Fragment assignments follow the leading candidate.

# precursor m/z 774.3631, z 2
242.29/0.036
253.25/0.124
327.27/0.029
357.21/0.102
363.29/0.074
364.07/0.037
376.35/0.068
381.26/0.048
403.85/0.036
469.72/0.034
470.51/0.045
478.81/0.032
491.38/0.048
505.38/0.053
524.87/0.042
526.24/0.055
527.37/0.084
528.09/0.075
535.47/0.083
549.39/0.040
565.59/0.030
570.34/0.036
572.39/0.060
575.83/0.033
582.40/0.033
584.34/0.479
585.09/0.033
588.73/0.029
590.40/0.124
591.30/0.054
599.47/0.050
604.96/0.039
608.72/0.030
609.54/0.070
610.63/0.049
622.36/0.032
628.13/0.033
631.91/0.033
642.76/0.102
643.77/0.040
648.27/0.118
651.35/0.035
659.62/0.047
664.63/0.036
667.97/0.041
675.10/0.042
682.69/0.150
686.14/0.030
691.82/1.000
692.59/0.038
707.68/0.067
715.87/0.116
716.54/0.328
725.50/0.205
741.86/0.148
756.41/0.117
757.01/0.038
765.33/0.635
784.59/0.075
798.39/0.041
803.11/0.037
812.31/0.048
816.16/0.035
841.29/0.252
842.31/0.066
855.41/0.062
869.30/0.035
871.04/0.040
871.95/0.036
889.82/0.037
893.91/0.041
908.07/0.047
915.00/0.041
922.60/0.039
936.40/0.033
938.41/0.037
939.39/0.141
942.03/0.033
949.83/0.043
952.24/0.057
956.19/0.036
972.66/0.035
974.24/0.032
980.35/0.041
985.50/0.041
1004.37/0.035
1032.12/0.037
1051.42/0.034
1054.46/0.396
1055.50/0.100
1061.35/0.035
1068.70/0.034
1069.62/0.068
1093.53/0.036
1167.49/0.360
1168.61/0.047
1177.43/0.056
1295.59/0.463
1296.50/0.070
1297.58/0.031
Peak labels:
y2 +SF: 253.25
y3 +Q: 381.26
b3 +(+229.16)-DLN: 572.39
b6 +SS(+79.97)I: 939.39
b7 +D: 1054.46
b8 +L: 1167.49
b9 +Q: 1295.59
b8-H3PO4: 1069.62
a5: 798.39
prec-H3PO4 2+: 725.50
prec-H2O 2+: 765.33
b7 M+1: 1055.50
b8 M+1: 1168.61
b9 M+1: 1296.50
Sequences that fit: {"(+229.16)-DLNSS(+79.97)IDLQSF": 0.75, "(+229.16)-DLNS(+79.97)SIDLQSF": 0.20}
The peaks do not settle the modification site.
From protein: Ras/Rap GTPase-activating protein SynGAP (Syngap1, F6SEU4)

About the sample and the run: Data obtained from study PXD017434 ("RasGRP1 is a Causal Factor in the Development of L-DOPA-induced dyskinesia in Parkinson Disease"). The sample derives from Mus musculus. Recorded for this sample: material: striatum; treatment: L-DOPA; extract: phosphopeptide enrichment (Fe-NTA). Enzyme used for proteolysis: trypsin. Tandem mass spectra were obtained on Orbitrap Fusion by means of CID fragmentation. Low-resolution MS/MS; allow 0.5 m/z on fragment masses.